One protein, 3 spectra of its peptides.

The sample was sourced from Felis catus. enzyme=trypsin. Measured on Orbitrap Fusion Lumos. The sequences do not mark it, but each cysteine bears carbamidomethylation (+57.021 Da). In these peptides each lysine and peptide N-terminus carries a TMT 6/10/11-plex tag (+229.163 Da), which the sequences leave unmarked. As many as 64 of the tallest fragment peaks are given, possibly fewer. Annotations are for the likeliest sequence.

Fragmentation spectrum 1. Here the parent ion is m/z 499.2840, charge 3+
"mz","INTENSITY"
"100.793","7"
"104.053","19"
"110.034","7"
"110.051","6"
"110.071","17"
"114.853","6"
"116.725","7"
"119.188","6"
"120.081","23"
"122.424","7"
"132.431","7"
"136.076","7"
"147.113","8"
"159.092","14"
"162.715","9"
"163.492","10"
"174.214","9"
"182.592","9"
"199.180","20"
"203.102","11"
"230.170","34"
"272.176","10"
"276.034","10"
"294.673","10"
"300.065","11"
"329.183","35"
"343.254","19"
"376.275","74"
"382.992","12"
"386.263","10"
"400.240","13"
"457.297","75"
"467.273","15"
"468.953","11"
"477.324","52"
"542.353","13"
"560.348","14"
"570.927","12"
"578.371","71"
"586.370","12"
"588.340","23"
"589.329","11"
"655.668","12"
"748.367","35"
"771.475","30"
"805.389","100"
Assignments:
m/z 376.275: y1
m/z 477.324: y2
m/z 578.371: y3
m/z 343.254: b1
m/z 457.297: b2
m/z 588.340: b3
m/z 748.367: b4
m/z 805.389: b5
m/z 560.348: a3
m/z 203.102: int(TT)
m/z 104.053: imm. M
m/z 230.170: whole tag
ID: INMCGLTTK
Est. probability: 99%
Also possible: none close

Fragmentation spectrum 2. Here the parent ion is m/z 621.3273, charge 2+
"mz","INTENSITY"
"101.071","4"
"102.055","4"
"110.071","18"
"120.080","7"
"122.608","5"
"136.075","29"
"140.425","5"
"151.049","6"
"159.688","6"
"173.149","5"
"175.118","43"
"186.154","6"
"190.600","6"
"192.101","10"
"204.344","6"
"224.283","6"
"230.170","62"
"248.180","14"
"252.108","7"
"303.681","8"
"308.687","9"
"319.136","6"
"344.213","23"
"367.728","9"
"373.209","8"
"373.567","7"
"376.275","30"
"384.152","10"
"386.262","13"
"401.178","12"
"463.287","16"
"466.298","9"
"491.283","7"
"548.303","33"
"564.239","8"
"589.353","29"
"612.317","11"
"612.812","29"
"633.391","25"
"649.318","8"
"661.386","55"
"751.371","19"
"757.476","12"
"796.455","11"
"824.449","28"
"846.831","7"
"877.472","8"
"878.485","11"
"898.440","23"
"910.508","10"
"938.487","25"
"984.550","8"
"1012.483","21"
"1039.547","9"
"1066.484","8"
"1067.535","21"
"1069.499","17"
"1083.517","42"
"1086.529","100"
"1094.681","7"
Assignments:
m/z 175.118: y1
m/z 751.371: y6
m/z 898.440: y7
m/z 344.213: b1
m/z 491.283: b2
m/z 548.303: b3
m/z 661.386: b4
m/z 824.449: b5
m/z 938.487: b6
m/z 1067.535: b7
m/z 401.178: y3-NH3
m/z 564.239: y4-NH3
m/z 463.287: a2
m/z 633.391: a4
m/z 796.455: a5
m/z 612.317: p-H2O(2+)
m/z 612.812: p-NH3(2+)
m/z 102.055: imm. E
m/z 120.080: imm. F
m/z 136.075: imm. Y
m/z 230.170: whole tag
ID: NFGLYNER
Est. probability: 99%
Also possible: none close

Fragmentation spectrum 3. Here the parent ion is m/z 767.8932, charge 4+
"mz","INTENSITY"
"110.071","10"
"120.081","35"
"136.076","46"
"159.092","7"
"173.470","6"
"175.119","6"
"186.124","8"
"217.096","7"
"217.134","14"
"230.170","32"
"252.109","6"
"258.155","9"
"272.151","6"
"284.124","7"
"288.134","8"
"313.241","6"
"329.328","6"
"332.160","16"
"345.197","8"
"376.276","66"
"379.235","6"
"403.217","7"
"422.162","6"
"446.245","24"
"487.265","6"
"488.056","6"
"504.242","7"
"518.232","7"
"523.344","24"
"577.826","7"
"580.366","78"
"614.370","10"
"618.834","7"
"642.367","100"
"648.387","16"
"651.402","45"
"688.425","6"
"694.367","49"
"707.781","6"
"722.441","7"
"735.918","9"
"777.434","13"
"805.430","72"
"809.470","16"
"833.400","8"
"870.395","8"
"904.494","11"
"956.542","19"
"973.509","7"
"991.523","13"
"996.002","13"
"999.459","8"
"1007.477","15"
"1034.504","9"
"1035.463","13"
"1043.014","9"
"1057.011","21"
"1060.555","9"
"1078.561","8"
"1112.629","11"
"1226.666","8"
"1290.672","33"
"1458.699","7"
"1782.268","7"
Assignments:
m/z 376.276: y1
m/z 523.344: y2
m/z 580.366: y3
m/z 651.402: y4
m/z 722.441: y5
m/z 809.470: y6
m/z 956.542: y7
m/z 1112.629: y9
m/z 1226.666: y10
m/z 996.002: y16(2+)
m/z 345.197: b1
m/z 446.245: b2
m/z 642.367: b4
m/z 805.430: b5
m/z 904.494: b6
m/z 991.523: b7
m/z 1078.561: b8
m/z 1007.477: b16(2+)
m/z 1057.011: b17(2+)
m/z 1060.555: b8-H2O
m/z 614.370: a4
m/z 777.434: a5
m/z 252.109: int(NH)
m/z 288.134: int(TW)
m/z 110.071: imm. H
m/z 120.081: imm. F
m/z 136.076: imm. Y
m/z 159.092: imm. W
m/z 230.170: whole tag
ID: DTPVYVSSPTWENHNGVFSAAGFK
Est. probability: 99%
Also possible: none close

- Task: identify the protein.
  Aspartate aminotransferase (GOT1, A0ABI7YEG4).

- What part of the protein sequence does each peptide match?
  DTPVYVSSPTWENHNGVFSAAGFK (131-154), NFGLYNER (260-267), INMCGLTTK (388-396).

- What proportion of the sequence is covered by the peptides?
  10% of the protein: 41 of 413 residues.